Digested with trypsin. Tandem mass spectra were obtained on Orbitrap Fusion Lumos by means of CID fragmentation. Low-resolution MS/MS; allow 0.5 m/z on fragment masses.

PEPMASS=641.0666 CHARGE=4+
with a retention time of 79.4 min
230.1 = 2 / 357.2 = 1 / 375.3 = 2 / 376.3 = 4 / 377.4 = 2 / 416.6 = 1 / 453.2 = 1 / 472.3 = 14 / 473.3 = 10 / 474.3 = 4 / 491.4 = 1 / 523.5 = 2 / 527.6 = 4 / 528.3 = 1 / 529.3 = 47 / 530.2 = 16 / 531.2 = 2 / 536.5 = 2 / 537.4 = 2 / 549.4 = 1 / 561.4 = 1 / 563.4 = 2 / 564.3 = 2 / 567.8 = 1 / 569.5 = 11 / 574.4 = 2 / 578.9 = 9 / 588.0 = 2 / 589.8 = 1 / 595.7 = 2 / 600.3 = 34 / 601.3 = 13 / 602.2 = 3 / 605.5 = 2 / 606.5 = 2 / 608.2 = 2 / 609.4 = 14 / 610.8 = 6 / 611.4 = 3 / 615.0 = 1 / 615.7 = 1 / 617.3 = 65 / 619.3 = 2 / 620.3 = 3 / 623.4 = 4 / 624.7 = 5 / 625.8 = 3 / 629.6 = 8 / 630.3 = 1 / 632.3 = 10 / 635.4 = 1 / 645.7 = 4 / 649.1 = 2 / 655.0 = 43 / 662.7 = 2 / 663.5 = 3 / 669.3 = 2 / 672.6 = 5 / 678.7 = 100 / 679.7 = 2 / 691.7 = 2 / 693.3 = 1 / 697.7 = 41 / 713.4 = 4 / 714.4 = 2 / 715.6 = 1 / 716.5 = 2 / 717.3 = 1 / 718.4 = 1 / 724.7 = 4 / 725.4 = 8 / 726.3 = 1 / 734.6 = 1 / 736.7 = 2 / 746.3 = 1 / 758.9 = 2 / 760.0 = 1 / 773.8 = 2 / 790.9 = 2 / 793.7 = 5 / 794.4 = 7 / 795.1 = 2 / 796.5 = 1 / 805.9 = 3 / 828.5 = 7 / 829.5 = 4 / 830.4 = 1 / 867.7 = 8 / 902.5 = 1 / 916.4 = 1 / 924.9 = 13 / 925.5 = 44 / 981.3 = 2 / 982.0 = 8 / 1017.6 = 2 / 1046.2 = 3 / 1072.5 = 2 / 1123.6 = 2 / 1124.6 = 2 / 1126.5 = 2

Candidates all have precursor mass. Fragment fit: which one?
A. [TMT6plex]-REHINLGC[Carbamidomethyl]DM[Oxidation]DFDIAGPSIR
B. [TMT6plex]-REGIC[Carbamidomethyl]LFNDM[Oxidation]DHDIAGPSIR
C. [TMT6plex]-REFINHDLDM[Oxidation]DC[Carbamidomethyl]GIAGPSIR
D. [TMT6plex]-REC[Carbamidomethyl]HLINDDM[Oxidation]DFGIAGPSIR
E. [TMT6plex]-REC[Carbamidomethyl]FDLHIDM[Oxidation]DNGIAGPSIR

Option: A; peptide: [TMT6plex]-REHINLGC[Carbamidomethyl]DM[Oxidation]DFDIAGPSIR. b and y ion matches: 24 for A, 21 for B, 17 for C, 20 for D and 16 for E.

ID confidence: very strong, 99%
Fragment ions:
y4 472.3
y5 529.3
y5 isotope 530.2
b12^3+ 578.9
y6 600.3
y6 isotope 601.3
b8^2+ 605.5
b13^3+ 617.3
b14^3+ 655.0
b15^3+ 678.7
b16^3+ 697.7
y7 713.4
y8 828.5
y8 isotope 829.5
b12^2+ 867.7
b13^2+ 924.9